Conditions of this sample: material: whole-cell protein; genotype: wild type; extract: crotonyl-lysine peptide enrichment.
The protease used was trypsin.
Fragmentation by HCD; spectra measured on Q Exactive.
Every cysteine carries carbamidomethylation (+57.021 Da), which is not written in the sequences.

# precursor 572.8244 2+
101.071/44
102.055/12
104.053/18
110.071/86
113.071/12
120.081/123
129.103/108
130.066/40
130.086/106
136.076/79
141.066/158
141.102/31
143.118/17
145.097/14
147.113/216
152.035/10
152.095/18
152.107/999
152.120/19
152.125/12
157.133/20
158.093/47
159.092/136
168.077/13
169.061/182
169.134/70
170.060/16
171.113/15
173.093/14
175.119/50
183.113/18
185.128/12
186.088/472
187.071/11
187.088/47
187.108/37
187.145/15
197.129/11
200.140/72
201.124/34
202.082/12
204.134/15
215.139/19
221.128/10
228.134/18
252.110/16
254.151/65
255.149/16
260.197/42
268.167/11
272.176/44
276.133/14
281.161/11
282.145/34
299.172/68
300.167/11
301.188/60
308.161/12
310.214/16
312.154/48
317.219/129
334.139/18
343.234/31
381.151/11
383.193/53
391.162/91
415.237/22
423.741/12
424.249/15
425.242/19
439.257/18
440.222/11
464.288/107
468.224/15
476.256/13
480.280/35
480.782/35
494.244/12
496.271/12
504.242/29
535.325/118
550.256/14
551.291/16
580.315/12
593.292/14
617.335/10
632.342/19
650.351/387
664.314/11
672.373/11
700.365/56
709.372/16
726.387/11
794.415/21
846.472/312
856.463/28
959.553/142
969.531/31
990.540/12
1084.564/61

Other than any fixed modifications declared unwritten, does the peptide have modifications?
Yep: crotonylation on K4.

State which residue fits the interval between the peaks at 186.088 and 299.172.
The interval measures 113.084 and matches leucine or isoleucine (L/I), residue mass 113.084.

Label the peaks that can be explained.
| m/z | ion |
|---|---|
| 147.11 | y1 +K |
| 260.20 | y2 +I |
| 317.22 | y3 +G |
| 464.29 | y4 +F |
| 535.33 | y5 +A |
| 268.17 | y5++ |
| 650.35 | y6 +D |
| 846.47 | y7 +K(cr) |
| 423.74 | y7++ |
| 959.55 | y8 +L |
| 480.28 | y8++ |
| 186.09 | b2 +AN |
| 299.17 | b3 +L |
| 129.10 | y1-H2O |
| 130.09 | y1-NH3 |
| 632.34 | y6-H2O |
| 168.08 | b2-H2O |
| 169.06 | b2-NH3 |
| 281.16 | b3-H2O |
| 282.15 | b3-NH3 |
| 593.29 | b5-NH3 |
| 158.09 | a2 |
| 143.12 | int(GI-CO) |
| 171.11 | int(GI) |
| 187.07 | int(DA) |
| 200.14 | int(NL-CO) |
| 228.13 | int(NL) |
| 276.13 | int(AFG) |
| 310.21 | int(LK(cr)) |
| 312.15 | int(K(cr)D) |
| 334.14 | int(DAF) |
| 383.19 | int(K(cr)DA) |
| 391.16 | int(DAFG) |
| 425.24 | int(LK(cr)D) |
| 120.08 | imm(F) |
| 187.09 | b2 13C |
| 480.78 | y8++ 13C |

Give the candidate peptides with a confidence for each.
  ANLK(cr)DAFGIK (0.99)

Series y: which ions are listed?
y1, y2, y3, y4, y5, y6, y7 and y8.